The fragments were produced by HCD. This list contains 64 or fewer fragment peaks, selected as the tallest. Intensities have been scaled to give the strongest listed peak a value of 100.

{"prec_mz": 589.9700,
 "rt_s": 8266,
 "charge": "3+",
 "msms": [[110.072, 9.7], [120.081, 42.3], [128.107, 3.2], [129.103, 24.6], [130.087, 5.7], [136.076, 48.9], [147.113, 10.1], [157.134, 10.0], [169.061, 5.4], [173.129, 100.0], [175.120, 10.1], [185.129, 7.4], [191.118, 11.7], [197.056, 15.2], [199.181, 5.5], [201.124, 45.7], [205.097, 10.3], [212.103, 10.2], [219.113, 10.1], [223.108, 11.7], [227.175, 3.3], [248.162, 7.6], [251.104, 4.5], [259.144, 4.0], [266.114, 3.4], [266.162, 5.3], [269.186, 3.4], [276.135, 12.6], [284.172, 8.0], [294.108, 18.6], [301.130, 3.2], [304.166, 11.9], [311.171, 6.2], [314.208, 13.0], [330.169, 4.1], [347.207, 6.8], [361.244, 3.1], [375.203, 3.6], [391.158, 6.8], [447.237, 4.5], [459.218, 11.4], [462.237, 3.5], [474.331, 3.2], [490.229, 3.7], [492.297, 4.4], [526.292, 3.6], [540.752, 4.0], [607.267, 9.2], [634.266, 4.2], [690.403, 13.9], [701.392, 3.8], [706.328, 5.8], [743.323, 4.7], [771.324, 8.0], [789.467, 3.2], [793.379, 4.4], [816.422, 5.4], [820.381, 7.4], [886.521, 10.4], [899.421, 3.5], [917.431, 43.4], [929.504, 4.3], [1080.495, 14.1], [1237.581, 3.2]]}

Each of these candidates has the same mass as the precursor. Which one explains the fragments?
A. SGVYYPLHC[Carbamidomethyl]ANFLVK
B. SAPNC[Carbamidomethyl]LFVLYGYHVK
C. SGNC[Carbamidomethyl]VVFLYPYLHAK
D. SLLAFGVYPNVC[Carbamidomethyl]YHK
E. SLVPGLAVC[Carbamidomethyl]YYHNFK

D: SLLAFGVYPNVC[Carbamidomethyl]YHK. b and y ions that find a matching peak: 1 for A, 1 for B, 1 for C, 12 for D and 2 for E.

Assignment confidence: 99%
Identified fragments:
  110.072 immonium H
  120.081 immonium F
  129.103 y1-H2O
  130.087 y1-NH3
  136.076 immonium Y
  147.113 y1
  157.134 int. LA-CO
  173.129 a2
  185.129 int. LA
  191.118 int. AF-CO
  199.181 int. LL-CO
  201.124 b2
  205.097 int. FG
  212.103 int. PN
  219.113 int. AF
  227.175 int. LL
  266.162 y2-H2O
  276.135 int. AFG
  284.172 y2
  301.130 int. YH
  304.166 int. FGV
  311.171 int. PNV
  314.208 b3
  375.203 int. AFGV
  447.237 y3
  459.218 y7²⁺
  540.752 y8²⁺
  607.267 y4
  634.266 int. PNVC[Carbamidomethyl]Y
  706.328 y5
  771.324 int. PNVC[Carbamidomethyl]YH
  820.381 y6
  917.431 y7
  1080.495 y8